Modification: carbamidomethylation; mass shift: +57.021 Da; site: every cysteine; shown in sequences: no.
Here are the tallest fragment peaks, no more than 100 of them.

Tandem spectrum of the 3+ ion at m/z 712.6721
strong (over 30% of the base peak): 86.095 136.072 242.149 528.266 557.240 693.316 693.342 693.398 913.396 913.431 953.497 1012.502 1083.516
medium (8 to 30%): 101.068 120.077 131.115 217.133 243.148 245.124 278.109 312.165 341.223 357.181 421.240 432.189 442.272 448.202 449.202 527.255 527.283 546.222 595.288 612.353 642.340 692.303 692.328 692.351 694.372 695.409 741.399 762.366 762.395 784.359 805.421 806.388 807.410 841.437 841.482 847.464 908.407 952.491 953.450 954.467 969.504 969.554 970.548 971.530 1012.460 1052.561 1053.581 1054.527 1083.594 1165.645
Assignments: 557.24 is y4, 784.36 is y6, 913.40 is y7, 1012.46 is y8, 1083.52 is y9, 278.11 is b2, 762.37 is b6, 448.20 is y7-H2O^2+, 908.41 is b7-NH3, 86.10 is immonium L/I, 101.07 is immonium Q, 136.07 is immonium Y
Peptide: YNLEELYQAVENLCSYK (high)
Calculated mass: 2134.9881 Da
Precursor error: +3.0 ppm
Share of listed intensity explained: 21%
Protein match: Cullin-4B (CUL4B, Q13620)
Residues: 235-251
Observed mass: 2134.994 Da
Residues the ladder does not order: Y1-N2, L3-L6, Y7-Q8, N12-L13, C14-K17

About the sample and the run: Sampled organism(s): Homo sapiens. Experimental condition: material: induced pluripotent stem cells; strain: 32R1-P32. Cleaved with trypsin. For these measurements the instrument was TripleTOF 5600.